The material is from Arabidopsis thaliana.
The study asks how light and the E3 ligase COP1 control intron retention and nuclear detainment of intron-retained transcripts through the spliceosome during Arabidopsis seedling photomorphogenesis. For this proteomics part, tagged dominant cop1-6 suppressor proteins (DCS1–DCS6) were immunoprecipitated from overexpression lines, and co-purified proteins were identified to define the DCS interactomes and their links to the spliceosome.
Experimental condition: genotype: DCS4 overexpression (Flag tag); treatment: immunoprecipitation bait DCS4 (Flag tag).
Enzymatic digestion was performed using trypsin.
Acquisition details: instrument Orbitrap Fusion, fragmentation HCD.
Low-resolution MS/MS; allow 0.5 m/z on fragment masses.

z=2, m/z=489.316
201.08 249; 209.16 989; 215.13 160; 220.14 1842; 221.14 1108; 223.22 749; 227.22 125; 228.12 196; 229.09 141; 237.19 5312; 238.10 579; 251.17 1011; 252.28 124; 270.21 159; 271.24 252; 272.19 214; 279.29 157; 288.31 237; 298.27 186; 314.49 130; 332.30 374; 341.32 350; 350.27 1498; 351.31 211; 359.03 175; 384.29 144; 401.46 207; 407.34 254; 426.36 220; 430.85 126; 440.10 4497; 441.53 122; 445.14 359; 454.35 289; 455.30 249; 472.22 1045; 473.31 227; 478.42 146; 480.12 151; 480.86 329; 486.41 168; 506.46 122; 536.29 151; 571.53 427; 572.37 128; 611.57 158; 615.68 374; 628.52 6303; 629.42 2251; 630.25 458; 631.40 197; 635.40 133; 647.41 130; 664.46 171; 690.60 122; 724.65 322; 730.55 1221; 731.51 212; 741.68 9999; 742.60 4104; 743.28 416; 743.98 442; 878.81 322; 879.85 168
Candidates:
  VHLGVALLR, probability 99%
Molecular formula: C45H80N14O10
Calculated monoisotopic mass: 976.6182 Da
Intensity explained: 72%
Cleavages seen: 7 of 8
Precursor neutral mass: 976.617 Da
Explained peaks: y7 (741.68) | y6 (628.52) | b2 (237.19) | y8++ (440.10) | y7 isotope (742.60) | y6 isotope (629.42) | b3 (350.27) | y4 (472.22) | a2 (209.16) | y5 (571.53) | b3-H2O (332.30) | y7-NH3 (724.65) | b4 (407.34) | y2-NH3 (271.24) | y2 (288.31) | y4 isotope (473.31) | b3 isotope (351.31) | y3 (401.46) | y5 isotope (572.37)